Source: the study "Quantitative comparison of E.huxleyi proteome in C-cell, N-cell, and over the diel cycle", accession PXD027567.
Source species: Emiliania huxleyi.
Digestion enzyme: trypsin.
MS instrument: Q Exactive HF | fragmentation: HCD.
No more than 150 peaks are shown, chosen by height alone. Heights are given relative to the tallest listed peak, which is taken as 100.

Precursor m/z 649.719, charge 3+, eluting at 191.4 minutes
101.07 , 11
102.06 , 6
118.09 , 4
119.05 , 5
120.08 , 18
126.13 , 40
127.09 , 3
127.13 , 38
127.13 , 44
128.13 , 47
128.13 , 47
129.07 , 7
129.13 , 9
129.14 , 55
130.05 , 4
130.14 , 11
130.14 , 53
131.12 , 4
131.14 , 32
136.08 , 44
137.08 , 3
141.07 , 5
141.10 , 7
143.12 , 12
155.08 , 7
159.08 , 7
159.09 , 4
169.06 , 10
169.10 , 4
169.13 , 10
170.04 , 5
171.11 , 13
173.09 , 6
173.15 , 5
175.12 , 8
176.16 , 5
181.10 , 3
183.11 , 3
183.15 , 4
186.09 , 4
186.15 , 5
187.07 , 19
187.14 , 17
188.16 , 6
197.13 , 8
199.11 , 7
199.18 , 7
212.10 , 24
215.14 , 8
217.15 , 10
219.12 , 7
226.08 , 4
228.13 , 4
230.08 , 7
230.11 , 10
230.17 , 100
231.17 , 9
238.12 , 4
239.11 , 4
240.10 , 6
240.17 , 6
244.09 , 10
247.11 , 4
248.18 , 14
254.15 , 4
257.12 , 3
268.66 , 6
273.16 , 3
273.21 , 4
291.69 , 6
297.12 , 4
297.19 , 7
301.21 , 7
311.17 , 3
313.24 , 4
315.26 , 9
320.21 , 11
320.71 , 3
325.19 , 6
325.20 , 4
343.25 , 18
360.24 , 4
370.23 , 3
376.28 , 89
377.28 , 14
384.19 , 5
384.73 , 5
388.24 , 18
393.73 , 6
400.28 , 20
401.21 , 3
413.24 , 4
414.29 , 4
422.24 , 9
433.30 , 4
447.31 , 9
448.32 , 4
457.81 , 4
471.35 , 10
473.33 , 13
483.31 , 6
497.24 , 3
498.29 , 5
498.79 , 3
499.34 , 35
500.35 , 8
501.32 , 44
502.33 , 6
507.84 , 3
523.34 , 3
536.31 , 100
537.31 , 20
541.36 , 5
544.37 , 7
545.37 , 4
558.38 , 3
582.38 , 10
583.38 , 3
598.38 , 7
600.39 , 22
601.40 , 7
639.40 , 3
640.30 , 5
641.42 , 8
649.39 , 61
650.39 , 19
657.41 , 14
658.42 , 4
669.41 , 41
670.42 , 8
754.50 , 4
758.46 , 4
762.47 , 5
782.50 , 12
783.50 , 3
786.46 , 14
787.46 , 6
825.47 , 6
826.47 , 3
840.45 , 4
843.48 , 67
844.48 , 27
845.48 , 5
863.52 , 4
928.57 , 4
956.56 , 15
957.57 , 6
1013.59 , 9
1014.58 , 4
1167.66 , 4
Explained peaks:
* 376.28 = y1 +K[+229.1629]
* 536.31 = y2 +C[+57.0215]
* 268.66 = y2^2
* 325.20 = y3^2 +L
* 762.47 = y4 +I
* 863.52 = y5 +T
* 343.25 = b1 +[+229.1629]-L
* 400.28 = b2 +G
* 499.34 = b3 +V
* 600.39 = b4 +T
* 657.41 = b5 +G
* 786.46 = b6 +E
* 843.48 = b7 +G
* 956.56 = b8 +L
* 1013.59 = b9 +G
* 582.38 = b4-H2O
* 639.40 = b5-H2O
* 825.47 = b7-H2O
* 1167.66 = b11-H2O
* 315.26 = a1
* 471.35 = a3
* 758.46 = a6
* 928.57 = a8
* 212.10 = internal GAT-H2O
* 226.08 = internal GEG-H2O
* 228.13 = internal GLG
* 230.11 = internal GAT
* 244.09 = internal GEG
* 102.06 = imm(E)
* 230.17 = cleaved tag
* 126.13 = tag reporter
* 127.13 = tag reporter
* 127.13 = tag reporter
* 128.13 = tag reporter
* 128.13 = tag reporter
* 129.13 = tag reporter
* 129.14 = tag reporter
* 130.14 = tag reporter
* 130.14 = tag reporter
* 131.14 = tag reporter
* 231.17 = cleaved tag 13C
* 377.28 = y1 13C
* 500.35 = b3 13C
* 537.31 = y2 13C
* 583.38 = b4-H2O 13C
* 601.40 = b4 13C
* 658.42 = b5 13C
* 787.46 = b6 13C
* 826.47 = b7-H2O 13C
* 844.48 = b7 13C
* 845.48 = b7 13C2
* 957.57 = b8 13C
* 1014.58 = b9 13C
Best match: [+229.1629]-LGVTGEGLGATILC[+57.0215]K[+229.1629]
Probability correct: 99%
PTMs: a TMT 6/10/11-plex tag on the N-terminus, carbamidomethylation on C14 and a TMT 6/10/11-plex tag on K15
Formula: C80[13C]8H153N19[15N]2O25S
Theoretical neutral mass: 1946.1276 Da
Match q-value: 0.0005
Neutral mass: 1946.135 Da
Residues whose order the peaks leave open: none